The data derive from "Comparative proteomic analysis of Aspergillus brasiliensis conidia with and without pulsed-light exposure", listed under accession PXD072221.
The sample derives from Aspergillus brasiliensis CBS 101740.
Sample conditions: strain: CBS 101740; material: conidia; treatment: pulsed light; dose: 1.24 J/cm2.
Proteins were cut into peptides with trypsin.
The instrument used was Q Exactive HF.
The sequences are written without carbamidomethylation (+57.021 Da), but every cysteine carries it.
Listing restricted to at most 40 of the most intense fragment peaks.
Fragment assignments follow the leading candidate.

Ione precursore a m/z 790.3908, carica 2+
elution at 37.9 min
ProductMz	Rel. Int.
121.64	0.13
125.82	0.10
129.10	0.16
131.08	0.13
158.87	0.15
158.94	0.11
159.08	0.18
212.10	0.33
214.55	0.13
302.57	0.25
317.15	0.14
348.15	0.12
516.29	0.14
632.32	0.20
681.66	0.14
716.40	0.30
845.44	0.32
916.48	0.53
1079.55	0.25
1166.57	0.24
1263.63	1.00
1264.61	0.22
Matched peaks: 516.29 y4; 716.40 y6; 845.44 y7; 916.48 y8; 1079.55 y9; 1166.57 y10; 1263.63 y11; 632.32 y11++; 159.08 b2; 317.15 b4; 212.10 b3-H2O; 131.08 a2
Putative peptide: ASASPSYAETVNNLR (confidence 99%)
Elemental formula: C66H106N20O25; Bonds covered: 8 of 14; Protein match: Succinate--CoA ligase [ADP-forming] subunit alpha, mitochondrial (ASPBRDRAFT_132758, A0A1L9UAY3); Observed mass: 1578.767 Da; Cleavage: one end was not made by the enzyme; Stretches of unproven order: A1-S2, A3-S4, T10-V11, N12-R15